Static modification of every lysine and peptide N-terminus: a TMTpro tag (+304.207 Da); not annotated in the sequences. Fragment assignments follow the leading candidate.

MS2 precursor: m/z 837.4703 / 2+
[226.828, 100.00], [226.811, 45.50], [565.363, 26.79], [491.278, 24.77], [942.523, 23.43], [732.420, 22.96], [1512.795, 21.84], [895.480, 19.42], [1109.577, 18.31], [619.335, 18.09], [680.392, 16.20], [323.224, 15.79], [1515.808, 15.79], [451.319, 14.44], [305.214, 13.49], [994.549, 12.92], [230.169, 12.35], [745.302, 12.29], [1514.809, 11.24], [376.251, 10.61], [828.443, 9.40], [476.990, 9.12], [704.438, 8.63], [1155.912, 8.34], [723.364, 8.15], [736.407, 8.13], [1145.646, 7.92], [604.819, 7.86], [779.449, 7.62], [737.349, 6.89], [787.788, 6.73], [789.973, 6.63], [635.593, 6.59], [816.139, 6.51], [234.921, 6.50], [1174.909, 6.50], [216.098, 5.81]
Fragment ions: 451.319 is y1 | 565.363 is y2 | 680.392 is y3 | 779.449 is y4 | 942.523 is y5 | 376.251 is b1 | 491.278 is b2 | 619.335 is b3 | 732.420 is b4 | 895.480 is b5 | 994.549 is b6 | 1109.577 is b7 | 305.214 is intact tag
Best hit: ADQIYVDNK - 0.99
Elemental formula: C62[13C]14H122N14[15N]4O23
Error: -1.2 ppm
Intensity explained: 39%
Bond coverage: 8 of 8
From protein: Putative Mg chelatase (Bd2797, Q6MJI0)
Organism: Bdellovibrio bacteriovorus
Order not shown by the fragments: none

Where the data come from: Biological source: Bdellovibrio bacteriovorus HD100. The peptides come from proteins digested with trypsin. The mass spectrometer used for acquisition was Orbitrap Fusion Lumos.